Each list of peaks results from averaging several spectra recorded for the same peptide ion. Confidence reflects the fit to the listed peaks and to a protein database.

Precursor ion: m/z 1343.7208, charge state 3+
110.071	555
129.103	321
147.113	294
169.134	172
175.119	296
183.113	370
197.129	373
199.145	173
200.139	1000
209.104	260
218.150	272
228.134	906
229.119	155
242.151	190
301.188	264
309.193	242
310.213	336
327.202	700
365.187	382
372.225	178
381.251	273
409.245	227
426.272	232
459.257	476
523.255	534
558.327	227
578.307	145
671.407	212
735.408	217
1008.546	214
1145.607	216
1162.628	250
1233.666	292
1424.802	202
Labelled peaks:
147.113 → y1 +K
218.150 → y2 +A
365.187 → y3 +M[+15.9949]
523.255 → y5 +SA
735.408 → y7 +LV
228.134 → b2 +QV
327.202 → b3 +V
426.272 → b4 +V
1162.628 → b11
1233.666 → b12 +A
129.103 → y1-H2O
301.188 → y3-CH4SO
372.225 → y4-CH4SO
459.257 → y5-CH4SO
558.327 → y6-CH4SO
671.407 → y7-CH4SO
309.193 → b3-H2O
409.245 → b4-NH3
1008.546 → b10-NH3
1145.607 → b11-NH3
200.139 → a2
169.134 → int PV-CO
197.129 → int PV
199.145 → int VV
209.104 → int HA
229.119 → int VE
242.151 → int IAG
310.213 → int PVI
381.251 → int APVI
110.071 → imm(H)
Proposed peptide: QVVVETAANLHAPVIIAGTPGTFTHAGTENLLALVSAM[+15.9949]AK
Reliability: 90%
PTMs: oxidation on M38
Elemental formula: C179H294N48O55S
Calculated monoisotopic mass: 4028.1405 Da
Intensity explained: 91%
Cleavages seen: 10 of 39
Protein: D-tagatose-1,6-bisphosphate aldolase subunit GatY (gatY, P0C8J6)
Position in protein: 32-71
Residues the ladder does not order: Q1-V2, E5-H11, P13-A33, L34-V35, S36-A37

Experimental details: Sample source (organism): Escherichia coli. MS/MS fragmentation: HCD.